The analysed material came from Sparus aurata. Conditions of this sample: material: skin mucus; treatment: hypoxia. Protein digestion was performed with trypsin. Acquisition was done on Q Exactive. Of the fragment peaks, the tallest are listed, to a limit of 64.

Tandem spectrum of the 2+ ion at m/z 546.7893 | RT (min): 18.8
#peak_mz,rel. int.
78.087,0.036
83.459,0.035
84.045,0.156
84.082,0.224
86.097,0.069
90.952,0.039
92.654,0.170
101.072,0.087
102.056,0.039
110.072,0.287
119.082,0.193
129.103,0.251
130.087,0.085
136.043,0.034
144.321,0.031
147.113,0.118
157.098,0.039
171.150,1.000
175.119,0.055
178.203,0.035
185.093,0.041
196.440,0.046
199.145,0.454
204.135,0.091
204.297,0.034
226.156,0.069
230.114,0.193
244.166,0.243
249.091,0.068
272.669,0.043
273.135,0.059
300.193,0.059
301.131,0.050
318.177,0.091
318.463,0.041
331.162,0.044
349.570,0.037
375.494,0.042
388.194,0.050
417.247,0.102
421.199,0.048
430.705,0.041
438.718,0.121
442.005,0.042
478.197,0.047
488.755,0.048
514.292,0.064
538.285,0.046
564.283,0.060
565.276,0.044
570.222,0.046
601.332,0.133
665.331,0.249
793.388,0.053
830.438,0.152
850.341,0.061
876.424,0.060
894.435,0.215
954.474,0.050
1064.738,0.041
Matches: {"VVTQTM[+15.9949]VNGK": 0.99}
Precursor error: -0.4 ppm; Matched intensity: 64%; From protein: Si:ch211-243g18.2 (si:ch211-243g18.2, A0A671XZM5); Residues: 404-413; Taxon: Sparus aurata; Measured neutral mass: 1091.564 Da
Peaks accounted for:
Q-NH3 immonium	84.045
K-NH3 immonium	84.082
Q immonium	101.072
y1-H2O	129.103
y1-NH3	130.087
y1	147.113
a2	171.150
b2	199.145
y2	204.135
internal-TQ	230.114
internal-TM[+15.9949]	249.091
b3	300.193
y3	318.177
internal-TQT	331.162
y7-H2O²⁺	388.194
y4	417.247
y8-H2O²⁺	438.718
internal-TQTM[+15.9949]	478.197
y5	564.283
y6-CH4SO	601.332
y6	665.331
y7	793.388
y8-CH4SO	830.438
y8-H2O	876.424
y8	894.435